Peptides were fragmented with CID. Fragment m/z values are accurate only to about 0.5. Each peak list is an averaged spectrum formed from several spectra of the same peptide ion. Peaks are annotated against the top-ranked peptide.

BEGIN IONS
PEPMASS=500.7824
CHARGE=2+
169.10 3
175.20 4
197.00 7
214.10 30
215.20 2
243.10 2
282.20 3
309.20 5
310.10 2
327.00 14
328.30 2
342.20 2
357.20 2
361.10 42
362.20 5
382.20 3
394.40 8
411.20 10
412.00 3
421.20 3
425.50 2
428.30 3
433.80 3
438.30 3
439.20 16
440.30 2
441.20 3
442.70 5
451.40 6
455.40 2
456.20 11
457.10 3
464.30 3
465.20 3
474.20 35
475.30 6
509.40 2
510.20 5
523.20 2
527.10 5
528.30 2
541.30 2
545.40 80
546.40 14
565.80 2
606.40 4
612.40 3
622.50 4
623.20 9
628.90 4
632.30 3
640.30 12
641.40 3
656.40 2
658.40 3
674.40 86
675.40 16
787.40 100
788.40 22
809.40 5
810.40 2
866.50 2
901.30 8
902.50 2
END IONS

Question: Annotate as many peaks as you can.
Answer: 175.20 y1; 197.00 b2-NH3; 214.10 b2; 309.20 b3-H2O; 327.00 b3; 361.10 y2; 362.20 y2 iso1; 439.20 b4-NH3; 440.30 b4-NH3 iso1; 456.20 b4; 474.20 y3; 475.30 y3 iso1; 510.20 b5-NH3; 545.40 y4; 546.40 y4 iso1; 623.20 b6-NH3; 640.30 b6; 641.40 b6 iso1; 674.40 y5; 675.40 y5 iso1; 787.40 y6; 788.40 y6 iso1; 809.40 b7-NH3; 810.40 b7-NH3 iso1

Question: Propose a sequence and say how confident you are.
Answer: VNLEALWR (secure)

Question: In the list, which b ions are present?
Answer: b2, b3, b4 and b6.

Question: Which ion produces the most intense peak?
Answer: The peak at m/z 787.40 is the ion y6, which here means the last 6 residues (LEALWR), charge 1+.